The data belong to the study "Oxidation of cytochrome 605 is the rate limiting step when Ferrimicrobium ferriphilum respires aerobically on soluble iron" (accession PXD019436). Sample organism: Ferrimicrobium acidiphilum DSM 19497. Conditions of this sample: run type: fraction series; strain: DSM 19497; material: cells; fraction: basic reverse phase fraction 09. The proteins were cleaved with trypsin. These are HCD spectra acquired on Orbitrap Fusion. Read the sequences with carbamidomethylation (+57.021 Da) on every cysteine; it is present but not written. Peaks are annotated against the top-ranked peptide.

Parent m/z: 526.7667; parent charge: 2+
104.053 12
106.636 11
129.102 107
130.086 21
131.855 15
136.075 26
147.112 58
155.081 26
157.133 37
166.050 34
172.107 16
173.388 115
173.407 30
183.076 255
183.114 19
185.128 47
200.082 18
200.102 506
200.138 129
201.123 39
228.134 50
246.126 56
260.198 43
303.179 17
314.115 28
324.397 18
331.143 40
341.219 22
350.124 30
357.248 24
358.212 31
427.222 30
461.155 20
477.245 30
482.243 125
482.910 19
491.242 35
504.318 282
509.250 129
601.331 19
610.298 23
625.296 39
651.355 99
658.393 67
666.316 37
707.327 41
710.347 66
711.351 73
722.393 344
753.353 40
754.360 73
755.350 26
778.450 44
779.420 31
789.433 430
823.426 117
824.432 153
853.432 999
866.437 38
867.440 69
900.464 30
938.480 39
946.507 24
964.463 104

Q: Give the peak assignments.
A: 853.432 (y7) | 200.102 (b2) | 789.433 (y7-CH4SO) | 722.393 (y6) | 504.318 (y4) | 183.076 (b2-NH3) | 129.102 (y1-H2O) | 964.463 (y8-NH3) | 651.355 (y5) | 658.393 (y6-CH4SO) | 147.112 (y1) | 260.198 (y2) | 331.143 (b3) | 491.242 (y8^2+) | 358.212 (int(PFL)) | 427.222 (y7^2+) | 314.115 (b3-NH3) | 130.086 (y1-NH3) | 172.107 (a2) | 104.053 (Imm-M)

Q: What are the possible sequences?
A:
* AQMAM[Oxidation]PFLK [near certain, 99%]

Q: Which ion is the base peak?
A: That peak, m/z 853.432, is y7: the last 7 residues (MAMPFLK), charge 1+.

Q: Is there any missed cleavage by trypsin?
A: The peptide contains none.

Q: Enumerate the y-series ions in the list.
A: y1, y2, y4, y5, y6, y7 and y8.

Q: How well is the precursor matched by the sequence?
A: Referenced to the computed m/z of 526.7670, the error is -0.6 ppm.